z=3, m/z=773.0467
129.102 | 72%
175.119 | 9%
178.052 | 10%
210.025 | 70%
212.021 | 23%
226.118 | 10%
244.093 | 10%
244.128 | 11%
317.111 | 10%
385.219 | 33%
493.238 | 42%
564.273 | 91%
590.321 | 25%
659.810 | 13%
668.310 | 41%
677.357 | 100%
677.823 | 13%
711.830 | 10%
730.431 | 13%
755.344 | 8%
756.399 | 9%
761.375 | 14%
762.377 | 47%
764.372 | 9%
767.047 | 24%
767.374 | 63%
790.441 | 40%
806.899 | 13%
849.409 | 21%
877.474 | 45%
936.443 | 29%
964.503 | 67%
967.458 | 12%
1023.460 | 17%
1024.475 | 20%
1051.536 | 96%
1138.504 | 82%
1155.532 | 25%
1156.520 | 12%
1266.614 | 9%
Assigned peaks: 175.119 y1 | 244.128 int(DK) | 385.219 b3 | 493.238 y5 | 564.273 y6 | 590.321 y12++ | 668.310 b12-H2O++ | 677.357 y7 | 711.830 b13-H2O++ | 755.344 b14-H2O++ | 762.377 b6 | 767.047 precursor-H2O+++ | 767.374 precursor-NH3+++ | 790.441 y8 | 849.409 b7 | 877.474 y9 | 936.443 b8 | 964.503 y10 | 1024.475 y20++ | 1051.536 y11 | 1138.504 b10
Shortlist:
#1 RIDFTESSSDKSSSILASGSSR (very high, 99%)
Mods: none
Calculated mass: 2316.1193 Da
Explained intensity: 71%
Cleavages seen: 14 of 21
Observed mass: 2316.118 Da

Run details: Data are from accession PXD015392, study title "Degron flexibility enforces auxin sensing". The material is from Arabidopsis thaliana. The digesting enzyme was trypsin. Instrument = Q Exactive Plus.